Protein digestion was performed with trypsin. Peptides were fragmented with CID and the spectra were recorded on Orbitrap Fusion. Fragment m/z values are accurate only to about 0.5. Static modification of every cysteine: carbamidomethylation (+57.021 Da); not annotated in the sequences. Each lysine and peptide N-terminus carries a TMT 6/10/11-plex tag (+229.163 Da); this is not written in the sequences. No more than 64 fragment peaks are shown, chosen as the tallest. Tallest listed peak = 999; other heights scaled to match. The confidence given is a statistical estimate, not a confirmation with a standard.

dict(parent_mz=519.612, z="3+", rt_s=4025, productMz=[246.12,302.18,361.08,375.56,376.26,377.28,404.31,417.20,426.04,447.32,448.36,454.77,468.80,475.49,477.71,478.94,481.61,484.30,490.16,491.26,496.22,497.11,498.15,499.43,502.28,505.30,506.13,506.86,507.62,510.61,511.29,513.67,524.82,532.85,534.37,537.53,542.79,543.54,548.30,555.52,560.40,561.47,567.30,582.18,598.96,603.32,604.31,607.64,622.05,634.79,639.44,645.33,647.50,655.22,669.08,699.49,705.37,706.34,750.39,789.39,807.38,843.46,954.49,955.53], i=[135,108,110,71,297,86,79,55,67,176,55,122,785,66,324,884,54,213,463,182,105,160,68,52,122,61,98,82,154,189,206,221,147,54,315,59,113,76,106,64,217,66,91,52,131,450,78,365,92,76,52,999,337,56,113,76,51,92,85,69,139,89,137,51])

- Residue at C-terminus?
  Arginine (R)

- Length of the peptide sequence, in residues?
  11 residues long.

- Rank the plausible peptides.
  YIAETFLEDAR
Assignment confidence: very strong
Other contenders: nothing close

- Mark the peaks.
  y2 246.12
y3 361.08
y4 490.16
y5 603.32
y5(2+) 302.18
y6 750.39
b4 706.34
b5 807.38
b5(2+) 404.31
b6 954.49
b6(2+) 477.71
b7(2+) 534.37
b8(2+) 598.96
y7-H2O(2+) 417.20
b5-H2O 789.39
b6-H2O(2+) 468.80
b9-H2O(2+) 647.50
p-H2O(3+) 513.67
y4 13C 491.26
y5 13C 604.31
b6 13C 955.53

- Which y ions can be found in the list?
  y2, y3, y4, y5 and y6.

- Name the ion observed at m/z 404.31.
  The ion b5(2+) gives the peak at m/z 404.31; it corresponds to the first 5 residues (YIAET), charge 2+.

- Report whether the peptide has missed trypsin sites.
  None.

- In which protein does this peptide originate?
  Purine nucleoside phosphorylase DeoD-type (deoD, P0ABP9), residues 28 to 38.